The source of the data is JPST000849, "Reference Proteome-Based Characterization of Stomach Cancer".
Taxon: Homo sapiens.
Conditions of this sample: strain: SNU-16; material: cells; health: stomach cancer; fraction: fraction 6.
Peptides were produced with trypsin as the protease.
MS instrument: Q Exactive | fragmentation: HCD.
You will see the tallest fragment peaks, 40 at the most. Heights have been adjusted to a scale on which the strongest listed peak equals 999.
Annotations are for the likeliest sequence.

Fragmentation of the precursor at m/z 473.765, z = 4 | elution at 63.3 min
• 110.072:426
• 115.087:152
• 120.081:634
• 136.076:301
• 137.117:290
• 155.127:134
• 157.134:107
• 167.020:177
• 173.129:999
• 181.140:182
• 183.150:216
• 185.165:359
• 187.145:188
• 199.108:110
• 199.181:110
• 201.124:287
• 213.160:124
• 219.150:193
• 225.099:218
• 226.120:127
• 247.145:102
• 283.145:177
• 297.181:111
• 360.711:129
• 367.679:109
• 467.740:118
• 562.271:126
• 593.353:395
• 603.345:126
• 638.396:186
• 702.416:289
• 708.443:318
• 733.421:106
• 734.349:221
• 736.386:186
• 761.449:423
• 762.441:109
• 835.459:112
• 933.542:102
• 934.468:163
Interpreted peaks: 181.140: y(1) +R(+6.02), 562.271: y(4) +HED, 734.349: y(6) +TA, 367.679: y(6)++, 283.145: y(7)+++ +I, 934.468: y(8) +S, 467.740: y(8)++, 213.160: b(2) +VI, 185.165: a(2), 110.072: imm. H
Match: VISHPTLPISITAHEDR(+6.02) (confidence 90%)
Mods: a heavy SILAC label on R17
Theoretical neutral mass: 1891.0259 Da
Share of listed intensity explained: 22%
Source protein: Striatin (STRN, O43815)
Species: Homo sapiens
Measured neutral mass: 1891.031 Da